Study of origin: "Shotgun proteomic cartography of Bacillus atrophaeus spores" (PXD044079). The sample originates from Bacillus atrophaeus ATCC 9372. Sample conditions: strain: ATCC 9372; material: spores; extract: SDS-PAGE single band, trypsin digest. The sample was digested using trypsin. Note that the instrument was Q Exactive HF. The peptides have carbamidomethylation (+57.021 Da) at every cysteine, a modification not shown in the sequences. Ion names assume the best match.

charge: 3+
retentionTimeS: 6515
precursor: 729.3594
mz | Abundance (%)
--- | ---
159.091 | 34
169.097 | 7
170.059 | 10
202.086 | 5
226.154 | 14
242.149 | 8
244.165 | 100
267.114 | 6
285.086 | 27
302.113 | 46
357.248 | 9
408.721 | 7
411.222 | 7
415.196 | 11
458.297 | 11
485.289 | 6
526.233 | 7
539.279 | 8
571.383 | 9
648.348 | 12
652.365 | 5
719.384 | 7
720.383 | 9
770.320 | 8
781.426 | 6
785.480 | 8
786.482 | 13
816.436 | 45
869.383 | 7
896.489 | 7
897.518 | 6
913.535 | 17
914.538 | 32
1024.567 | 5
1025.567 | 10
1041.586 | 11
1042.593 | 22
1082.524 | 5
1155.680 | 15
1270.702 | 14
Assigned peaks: 485.289 y5, 648.348 y6 +Y, 719.384 y7 +A, 816.436 y8 +P, 408.721 y8^2, 267.114 a2
Likeliest peptide: MYLGEIYGTDNIPAYAAPAR [60%]
Looks chimeric with: WDLQQDVITIPK, charge 2, m/z 728.40; its peaks: 244.165 y2, 302.113 b2, 357.248 y3, 415.196 b3, 458.297 y4, 571.383 y5, 785.480 y7, 913.535 y8